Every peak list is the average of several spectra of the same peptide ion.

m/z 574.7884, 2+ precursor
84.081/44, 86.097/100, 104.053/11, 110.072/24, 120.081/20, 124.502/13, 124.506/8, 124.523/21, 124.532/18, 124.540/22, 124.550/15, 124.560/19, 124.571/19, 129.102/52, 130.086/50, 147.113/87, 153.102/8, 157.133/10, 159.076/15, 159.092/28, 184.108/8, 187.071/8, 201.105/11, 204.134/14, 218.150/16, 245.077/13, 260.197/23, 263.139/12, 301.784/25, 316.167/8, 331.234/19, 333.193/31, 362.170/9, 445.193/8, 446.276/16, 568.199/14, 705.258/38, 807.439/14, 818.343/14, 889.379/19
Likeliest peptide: DADHEHIAIK 99%
Mods: none
Explained intensity: 57%
Protein's organism: Escherichia coli
Fragment matches: y1 = 147.11, y2 = 260.20, y3 = 331.23, b2 = 187.07, b5 = 568.20, b6 = 705.26, b7 = 818.34, b8 = 889.38, b8++ = 445.19, y1-H2O = 129.10, y1-NH3 = 130.09, a2 = 159.08, imm K-NH3 = 84.08, imm L/I = 86.10, imm H = 110.07

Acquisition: The sample derives from Escherichia coli. The peptide ions were fragmented by HCD.